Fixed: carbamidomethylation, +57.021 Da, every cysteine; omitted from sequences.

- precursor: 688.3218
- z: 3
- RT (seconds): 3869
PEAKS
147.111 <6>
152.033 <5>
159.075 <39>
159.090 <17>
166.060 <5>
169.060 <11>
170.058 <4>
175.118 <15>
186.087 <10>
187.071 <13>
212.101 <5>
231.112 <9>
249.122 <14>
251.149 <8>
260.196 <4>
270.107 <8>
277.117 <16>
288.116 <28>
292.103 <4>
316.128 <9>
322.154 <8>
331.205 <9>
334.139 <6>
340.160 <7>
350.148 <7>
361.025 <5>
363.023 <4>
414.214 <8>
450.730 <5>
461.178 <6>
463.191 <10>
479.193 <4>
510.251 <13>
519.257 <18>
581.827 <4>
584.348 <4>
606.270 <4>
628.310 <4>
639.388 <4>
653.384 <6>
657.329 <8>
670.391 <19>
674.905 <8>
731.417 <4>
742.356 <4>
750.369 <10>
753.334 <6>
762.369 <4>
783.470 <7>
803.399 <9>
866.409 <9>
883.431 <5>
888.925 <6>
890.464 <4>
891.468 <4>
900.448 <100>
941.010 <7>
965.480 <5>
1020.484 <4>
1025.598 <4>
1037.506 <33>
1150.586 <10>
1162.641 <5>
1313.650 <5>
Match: TGEFEWYIHPNTQEGVR (confident)
Modified residues: none
Calculated mass: 2061.9545 Da
Error: -5.3 ppm
Bond coverage: 10 of 16
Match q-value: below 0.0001
Neutral mass: 2061.944 Da
Order not shown by the fragments: T1-G2, F4-E5, N11-E14, G15-V16
Peak labels: 175.118 y1; 331.205 y3; 803.399 y7; 900.448 y8; 450.730 y8(2+); 1037.506 y9; 519.257 y9(2+); 1150.586 y10; 1313.650 y11; 657.329 y11(2+); 750.369 y12(2+); 159.075 b2; 288.116 b3; 883.431 y8-NH3; 1020.484 y9-NH3; 510.251 y9-H2O(2+); 270.107 b3-H2O; 169.060 internal GE-H2O; 187.071 internal GE; 212.101 internal PN; 249.122 internal EF-CO; 251.149 internal IH; 277.117 internal EF; 316.128 internal EW; 322.154 internal WY-CO; 334.139 internal GEF; 350.148 internal WY; 414.214 internal YIH; 461.178 internal EWY-H2O; 463.191 internal FEW; 479.193 internal EWY; 159.090 Imm-W

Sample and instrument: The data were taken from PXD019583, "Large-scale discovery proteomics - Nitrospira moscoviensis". organism=Nitrospira moscoviensis. Recorded for this sample: run type: fraction series; strain: M-1; genome: NZ_CP011801.1; material: cells; medium: NOB mineral salts medium with nitrite; setting: membrane bioreactor, steady state; extract: soluble protein fraction, high pH reversed-phase fractionated; fraction: high pH fraction 6. The digesting enzyme was trypsin. Note that the instrument was Q Exactive.